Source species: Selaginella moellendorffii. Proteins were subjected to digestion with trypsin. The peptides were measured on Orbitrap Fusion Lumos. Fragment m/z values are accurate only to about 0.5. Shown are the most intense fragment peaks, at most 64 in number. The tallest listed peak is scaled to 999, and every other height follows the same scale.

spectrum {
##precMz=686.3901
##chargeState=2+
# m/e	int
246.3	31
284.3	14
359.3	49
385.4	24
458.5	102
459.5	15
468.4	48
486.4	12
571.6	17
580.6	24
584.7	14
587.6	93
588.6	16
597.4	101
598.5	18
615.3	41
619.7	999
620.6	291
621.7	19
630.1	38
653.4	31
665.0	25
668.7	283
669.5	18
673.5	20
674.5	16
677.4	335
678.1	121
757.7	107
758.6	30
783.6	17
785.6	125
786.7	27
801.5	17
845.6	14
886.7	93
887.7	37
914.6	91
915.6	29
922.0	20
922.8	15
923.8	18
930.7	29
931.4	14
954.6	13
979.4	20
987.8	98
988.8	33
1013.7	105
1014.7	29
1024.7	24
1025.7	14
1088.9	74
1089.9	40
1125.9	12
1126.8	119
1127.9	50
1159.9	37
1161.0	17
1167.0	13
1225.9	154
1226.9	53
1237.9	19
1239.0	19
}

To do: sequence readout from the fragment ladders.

For the precursor at m/z 686.3901 in charge state 2+, the neutral mass is 1370.766 Da.

y ions: C-terminus first, starting mass water plus a proton (19.018):
y2 246.3: +227.3 = a gap that could be A + R, or K/Q + V, or L/I + N
y3 359.3: +113.0 = L/I
y5 587.6: +228.3 = a gap that could be D + L/I, or E + V, or M + P, or N + N
y7 757.7: +170.1 = a gap that could be A + V, or G + L/I
y8 886.7: +129.0 = E
y9 987.8: +101.1 = T
y10 1088.9: +101.1 = T
y11 1159.9: +71.0 = A
Whole peptide (MH+) minus the last y ion: 211.9 = a gap that could be D + P, or L/I + V

b ions: N-terminus first, starting mass one proton (1.007):
b? 385.4: +384.4 = unidentified residues
b? 785.6: +400.2 = unidentified residues
b? 914.6: +129.0 = E
b? 1013.7: +99.1 = V
b? 1126.8: +113.1 = L/I
b? 1225.9: +99.1 = V
Last b -> MH+ - H2O (whole peptide): 127.9 = K/Q

The steps fix [gap 211.9]ATTE[gap 170.1]EVLV(K/Q), where a mass stands for residues that they leave open. L is written for L/I.

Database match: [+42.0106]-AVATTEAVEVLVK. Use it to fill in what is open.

[+42.0106]-AV accounts for the 211.9 gap (calc. 212.116).
AV accounts for the 170.1 gap (calc. 170.106).
Calculated mass 1370.766 Da; observed 1370.766 Da.

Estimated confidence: 99%
Peaks accounted for: 246.3 (y2), 359.3 (y3), 385.4 (b4), 458.5 (y4 or a5), 468.4 (b5-H2O), 580.6 (y11^2+), 587.6 (y5), 588.6 (y5 13C), 597.4 (b6-H2O), 598.5 (b6-H2O 13C), 630.1 (y12^2+), 677.4 (precursor-H2O^2+), 757.7 (y7), 758.6 (y7 13C), 785.6 (b8), 786.7 (b8 13C), 886.7 (y8), 887.7 (y8 13C), 914.6 (b9), 915.6 (b9 13C), 987.8 (y9), 988.8 (y9 13C), 1013.7 (b10), 1014.7 (b10 13C), 1088.9 (y10), 1089.9 (y10 13C), 1126.8 (b11), 1127.9 (b11 13C), 1159.9 (y11), 1161.0 (y11 13C), 1225.9 (b12), 1226.9 (b12 13C)